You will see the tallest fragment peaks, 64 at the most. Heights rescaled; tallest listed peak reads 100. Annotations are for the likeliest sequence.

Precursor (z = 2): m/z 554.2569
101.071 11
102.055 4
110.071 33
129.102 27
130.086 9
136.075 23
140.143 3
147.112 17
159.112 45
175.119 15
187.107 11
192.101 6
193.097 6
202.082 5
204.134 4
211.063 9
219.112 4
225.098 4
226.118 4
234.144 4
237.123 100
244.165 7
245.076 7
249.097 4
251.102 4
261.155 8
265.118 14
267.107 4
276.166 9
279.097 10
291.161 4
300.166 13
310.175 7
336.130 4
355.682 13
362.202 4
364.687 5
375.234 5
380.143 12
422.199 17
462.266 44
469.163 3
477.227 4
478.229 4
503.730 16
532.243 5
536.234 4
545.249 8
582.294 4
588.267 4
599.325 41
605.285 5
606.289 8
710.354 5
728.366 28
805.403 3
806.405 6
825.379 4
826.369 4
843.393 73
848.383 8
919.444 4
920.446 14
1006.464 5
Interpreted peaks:
ion	m/z
y1 +R	175.119
y2 +T	276.166
y3 +V	375.234
y4 +S	462.266
y5 +H	599.325
y5(2+)	300.166
y6 +E	728.366
y6(2+)	364.687
y7 +D	843.393
y7(2+)	422.199
y8 +Y	1006.464
y8(2+)	503.730
b2 +TY	265.118
b3 +D	380.143
y5-NH3	582.294
y5-H2O(2+)	291.161
y6-H2O	710.354
y6-H2O(2+)	355.682
y7-H2O	825.379
y7-NH3	826.369
a2	237.123
precursor-H2O(2+)	545.249
int HS	225.098
int DE	245.076
int EH-H2O	249.097
int YD-CO	251.102
int EH	267.107
int YD	279.097
int DEHS	469.163
Imm-E	102.055
Imm-H	110.071
Imm-Y	136.075
Candidate peptides: {"TYDEHSVTR": "almost certain, 99%"}
Formula: C46H70N14O18
Matched intensity: 67%
Backbone bonds with an ion: 8 of 8
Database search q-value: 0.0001
Observed mass: 1106.499 Da
Order not fixed by the main ion series: none
Likely interfering peptide: SVNSIQDQSK [z=2] - y1 147.112, b2 187.107, y2 234.144, y3 362.202, y4 477.227, y5 605.285, y7 805.403, y8 919.444

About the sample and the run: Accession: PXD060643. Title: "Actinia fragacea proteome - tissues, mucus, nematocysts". Derived from Actinia fragacea. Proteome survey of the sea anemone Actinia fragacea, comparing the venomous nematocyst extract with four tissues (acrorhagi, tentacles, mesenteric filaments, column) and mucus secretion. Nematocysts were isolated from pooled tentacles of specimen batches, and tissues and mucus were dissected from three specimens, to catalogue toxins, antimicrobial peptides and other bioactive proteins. Conditions of this sample: material: nematocysts; extract: SDT buffer protein extract, trypsin digest. The protease here was trypsin. Spectra from Q Exactive HF.